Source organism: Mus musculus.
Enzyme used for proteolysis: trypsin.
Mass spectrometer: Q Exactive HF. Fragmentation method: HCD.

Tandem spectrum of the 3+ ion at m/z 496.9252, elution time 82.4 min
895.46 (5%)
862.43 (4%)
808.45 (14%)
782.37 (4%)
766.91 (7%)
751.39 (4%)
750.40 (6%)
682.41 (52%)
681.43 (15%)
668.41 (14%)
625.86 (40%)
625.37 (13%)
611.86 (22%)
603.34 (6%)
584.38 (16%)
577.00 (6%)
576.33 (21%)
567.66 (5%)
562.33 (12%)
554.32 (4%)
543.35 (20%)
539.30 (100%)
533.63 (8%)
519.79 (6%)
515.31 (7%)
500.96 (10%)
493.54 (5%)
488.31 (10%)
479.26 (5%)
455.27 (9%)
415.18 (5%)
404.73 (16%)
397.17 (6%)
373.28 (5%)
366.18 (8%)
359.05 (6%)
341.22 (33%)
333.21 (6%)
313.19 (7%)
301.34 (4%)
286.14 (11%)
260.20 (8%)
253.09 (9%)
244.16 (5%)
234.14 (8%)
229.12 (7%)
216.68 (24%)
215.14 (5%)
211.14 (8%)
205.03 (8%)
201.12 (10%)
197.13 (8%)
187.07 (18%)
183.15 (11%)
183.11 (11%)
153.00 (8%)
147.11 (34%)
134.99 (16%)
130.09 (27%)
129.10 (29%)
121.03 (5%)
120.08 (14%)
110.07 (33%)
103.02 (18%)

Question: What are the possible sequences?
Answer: EVGEVLCTDPLVSK
Certainty: confident, 99%

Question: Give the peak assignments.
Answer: y1 +K at 147.11; y2 +S at 234.14; y3 +V at 333.21; y5 +PL at 543.35; y8 +CTD at 862.43; b2 +EV at 229.12; b3 +G at 286.14; b4 +E at 415.18; y1-H2O at 129.10; y1-NH3 at 130.09; y4-NH3²⁺ at 215.14; y9-H2O²⁺ at 479.26; b4-H2O at 397.17; a2 at 201.12